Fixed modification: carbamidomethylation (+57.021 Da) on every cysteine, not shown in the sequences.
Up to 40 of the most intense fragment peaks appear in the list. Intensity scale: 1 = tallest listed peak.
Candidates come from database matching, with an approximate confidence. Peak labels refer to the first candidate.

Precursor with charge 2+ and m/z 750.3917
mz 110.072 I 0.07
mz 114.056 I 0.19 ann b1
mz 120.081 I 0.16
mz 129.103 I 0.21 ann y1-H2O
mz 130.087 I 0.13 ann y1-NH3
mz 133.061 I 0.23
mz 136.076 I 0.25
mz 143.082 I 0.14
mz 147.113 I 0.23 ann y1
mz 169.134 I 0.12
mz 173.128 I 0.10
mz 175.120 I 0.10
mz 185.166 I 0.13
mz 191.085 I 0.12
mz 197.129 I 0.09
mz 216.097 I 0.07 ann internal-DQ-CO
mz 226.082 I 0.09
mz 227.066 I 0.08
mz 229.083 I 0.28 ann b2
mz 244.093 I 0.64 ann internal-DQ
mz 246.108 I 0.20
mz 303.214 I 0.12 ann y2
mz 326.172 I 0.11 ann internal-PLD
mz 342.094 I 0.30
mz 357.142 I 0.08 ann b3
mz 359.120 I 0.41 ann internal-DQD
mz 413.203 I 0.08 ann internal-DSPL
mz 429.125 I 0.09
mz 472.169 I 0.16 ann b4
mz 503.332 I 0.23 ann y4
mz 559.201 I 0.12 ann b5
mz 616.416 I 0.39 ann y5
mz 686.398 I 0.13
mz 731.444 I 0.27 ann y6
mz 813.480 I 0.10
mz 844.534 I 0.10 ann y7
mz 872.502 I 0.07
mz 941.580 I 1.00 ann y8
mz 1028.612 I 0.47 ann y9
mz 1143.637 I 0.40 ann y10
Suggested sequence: (+42.01)-ADQDSPLDLTVRK, probability 0.99
Modified residues: acetylation on the N-terminus
Formula: C63H106N18O24
Precursor error: +4.1 ppm
Explained intensity: 69%
Neutral mass: 1498.769 Da

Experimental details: organism=Homo sapiens. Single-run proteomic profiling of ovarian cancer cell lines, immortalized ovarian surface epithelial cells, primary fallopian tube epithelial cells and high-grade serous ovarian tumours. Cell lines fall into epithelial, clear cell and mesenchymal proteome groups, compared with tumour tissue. Sample conditions: material: cell line; strain: CAOV3. Dissociation method: HCD.